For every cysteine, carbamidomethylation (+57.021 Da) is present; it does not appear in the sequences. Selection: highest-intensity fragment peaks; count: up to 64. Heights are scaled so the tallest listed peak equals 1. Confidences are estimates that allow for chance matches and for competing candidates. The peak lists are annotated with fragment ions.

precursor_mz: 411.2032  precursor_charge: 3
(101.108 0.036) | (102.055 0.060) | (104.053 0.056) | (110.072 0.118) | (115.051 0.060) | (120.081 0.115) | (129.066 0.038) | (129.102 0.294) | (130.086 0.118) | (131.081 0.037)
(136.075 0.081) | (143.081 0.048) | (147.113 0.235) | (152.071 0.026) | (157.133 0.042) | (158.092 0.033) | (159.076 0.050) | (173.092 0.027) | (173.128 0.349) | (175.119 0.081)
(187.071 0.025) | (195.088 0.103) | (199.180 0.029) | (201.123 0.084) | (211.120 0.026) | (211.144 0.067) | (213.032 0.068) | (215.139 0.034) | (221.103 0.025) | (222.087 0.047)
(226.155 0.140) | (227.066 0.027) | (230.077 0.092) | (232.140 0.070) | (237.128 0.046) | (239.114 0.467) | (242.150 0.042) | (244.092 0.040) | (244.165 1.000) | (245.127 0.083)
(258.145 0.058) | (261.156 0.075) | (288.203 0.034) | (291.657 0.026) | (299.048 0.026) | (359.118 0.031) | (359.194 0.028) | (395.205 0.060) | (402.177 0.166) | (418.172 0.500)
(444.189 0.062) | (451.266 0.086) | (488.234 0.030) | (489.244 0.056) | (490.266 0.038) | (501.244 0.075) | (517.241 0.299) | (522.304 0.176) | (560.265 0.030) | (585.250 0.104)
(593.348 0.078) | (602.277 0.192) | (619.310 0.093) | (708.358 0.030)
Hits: no reliable match
Observed mass: 1230.588 Da

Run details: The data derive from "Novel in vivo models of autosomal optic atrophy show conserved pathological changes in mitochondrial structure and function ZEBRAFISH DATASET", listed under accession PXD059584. The sample was sourced from Danio rerio. Conditions of this sample: material: larval heads. Proteolytic enzyme: trypsin. Instrument | Q Exactive. Peaks come from MaxQuant's processed lists, in which most multiply charged fragments are given as 1+.